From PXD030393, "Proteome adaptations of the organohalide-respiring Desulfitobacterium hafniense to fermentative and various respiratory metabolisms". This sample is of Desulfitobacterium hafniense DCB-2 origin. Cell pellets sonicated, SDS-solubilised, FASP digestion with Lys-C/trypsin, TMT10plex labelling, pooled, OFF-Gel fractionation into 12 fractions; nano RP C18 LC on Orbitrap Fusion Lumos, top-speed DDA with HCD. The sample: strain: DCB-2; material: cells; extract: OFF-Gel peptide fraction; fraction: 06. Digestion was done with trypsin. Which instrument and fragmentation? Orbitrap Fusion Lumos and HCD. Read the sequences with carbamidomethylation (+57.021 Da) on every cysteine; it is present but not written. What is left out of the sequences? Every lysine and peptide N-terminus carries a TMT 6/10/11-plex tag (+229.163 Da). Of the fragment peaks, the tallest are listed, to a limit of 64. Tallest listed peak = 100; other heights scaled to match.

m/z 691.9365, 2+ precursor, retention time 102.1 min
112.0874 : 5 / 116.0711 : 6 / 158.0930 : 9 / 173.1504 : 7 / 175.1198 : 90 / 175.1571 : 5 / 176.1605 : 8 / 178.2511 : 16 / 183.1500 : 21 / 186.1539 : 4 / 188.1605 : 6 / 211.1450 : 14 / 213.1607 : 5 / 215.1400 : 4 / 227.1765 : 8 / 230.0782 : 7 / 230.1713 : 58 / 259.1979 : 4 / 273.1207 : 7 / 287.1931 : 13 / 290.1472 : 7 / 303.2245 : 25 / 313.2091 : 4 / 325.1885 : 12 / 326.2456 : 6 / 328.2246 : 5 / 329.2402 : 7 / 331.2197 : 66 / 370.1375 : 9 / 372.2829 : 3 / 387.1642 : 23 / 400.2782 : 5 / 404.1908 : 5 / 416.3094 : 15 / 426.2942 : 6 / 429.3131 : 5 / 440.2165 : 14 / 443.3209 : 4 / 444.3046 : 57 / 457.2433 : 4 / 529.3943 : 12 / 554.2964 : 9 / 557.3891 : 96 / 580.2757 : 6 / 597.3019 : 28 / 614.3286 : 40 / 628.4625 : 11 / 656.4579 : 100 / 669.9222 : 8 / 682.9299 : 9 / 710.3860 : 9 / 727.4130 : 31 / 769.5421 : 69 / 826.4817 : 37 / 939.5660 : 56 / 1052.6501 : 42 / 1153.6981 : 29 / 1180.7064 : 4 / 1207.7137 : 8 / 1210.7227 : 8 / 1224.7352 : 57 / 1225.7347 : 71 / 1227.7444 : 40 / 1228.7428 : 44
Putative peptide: TILVLPINDR, high
Modifications: only the fixed ones; Molecular formula: C60[13C]4H112N15[15N]O17; Error: +6.4 ppm; Matched intensity: 71%; Cleavages seen: 8 of 9; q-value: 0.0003; Source protein: HAD superfamily (Subfamily IIIA) phosphatase, TIGR01668 (Dhaf_3538, B8FQ95); Position in protein: 134-143; Protein's organism: Desulfitobacterium hafniense
Peak assignments: y1 (175.1198) | y2 (290.1472) | y3 (404.1908) | y5 (614.3286) | y6 (727.4130) | y7 (826.4817) | y8 (939.5660) | y9 (1052.6501) | b1 (331.2197) | b2 (444.3046) | b3 (557.3891) | b4 (656.4579) | b5 (769.5421) | y1-NH3 (158.0930) | y2-NH3 (273.1207) | y3-NH3 (387.1642) | y5-NH3 (597.3019) | y6-NH3 (710.3860) | b2-H2O (426.2942) | a1 (303.2245) | a2 (416.3094) | a3 (529.3943) | a4 (628.4625) | precursor-H2O^2 (682.9299) | internal LP-CO (183.1500) | internal LP (211.1450) | internal LV (213.1607) | internal IL (227.1765) | internal ND (230.0782) | internal PIN (325.1885) | internal ILV (326.2456) | internal PIND (440.2165) | R-NH3 immonium (112.0874) | intact tag (230.1713)